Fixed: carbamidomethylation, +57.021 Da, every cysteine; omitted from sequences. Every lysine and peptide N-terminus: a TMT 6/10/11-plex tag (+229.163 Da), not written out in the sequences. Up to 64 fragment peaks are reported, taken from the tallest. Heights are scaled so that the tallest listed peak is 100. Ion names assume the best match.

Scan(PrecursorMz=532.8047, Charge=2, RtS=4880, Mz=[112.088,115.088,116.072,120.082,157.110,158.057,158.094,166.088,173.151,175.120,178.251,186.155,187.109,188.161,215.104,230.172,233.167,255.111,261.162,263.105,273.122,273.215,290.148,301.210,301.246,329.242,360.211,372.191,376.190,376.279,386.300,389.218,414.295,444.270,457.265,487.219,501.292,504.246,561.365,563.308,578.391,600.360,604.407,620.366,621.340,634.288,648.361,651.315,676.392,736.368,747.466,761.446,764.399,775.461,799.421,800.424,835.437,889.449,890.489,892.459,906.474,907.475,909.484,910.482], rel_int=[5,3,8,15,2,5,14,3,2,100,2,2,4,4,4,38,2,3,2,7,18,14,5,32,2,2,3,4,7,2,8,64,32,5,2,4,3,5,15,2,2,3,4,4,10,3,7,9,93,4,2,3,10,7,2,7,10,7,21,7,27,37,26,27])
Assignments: 175.120 is y1 | 290.148 is y2 | 389.218 is y3 | 504.246 is y4 | 651.315 is y5 | 764.399 is y6 | 301.210 is b1 | 414.295 is b2 | 561.365 is b3 | 676.392 is b4 | 775.461 is b5 | 890.489 is b6 | 157.110 is y1-18 | 158.094 is y1-17 | 273.122 is y2-17 | 372.191 is y3-17 | 487.219 is y4-17 | 634.288 is y5-17 | 273.215 is a1 | 386.300 is a2 | 747.466 is a5 | 187.109 is int DV-28 | 215.104 is int DV | 233.167 is int IF-28 | 261.162 is int IF | 263.105 is int FD | 376.190 is int IFD | 112.088 is immonium R-17 | 120.082 is immonium F | 230.172 is intact tag
First choice: AIFDVDR
Confidence: 0.99
Other candidates: none close
Mods: only the fixed ones
Molecular formula: C45[13C]4H78N11[15N]O14
Monoisotopic mass: 1063.5865 Da
Taxon: Desulfitobacterium hafniense
Order not shown by the fragments: none

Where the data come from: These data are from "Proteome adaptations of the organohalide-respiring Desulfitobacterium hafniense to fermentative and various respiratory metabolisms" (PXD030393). Source organism: Desulfitobacterium hafniense DCB-2. Recorded for this sample: strain: DCB-2; material: cells; extract: OFF-Gel peptide fraction; fraction: 01. The digest was prepared with trypsin. Peptides were fragmented with HCD and the spectra were recorded on Orbitrap Fusion Lumos.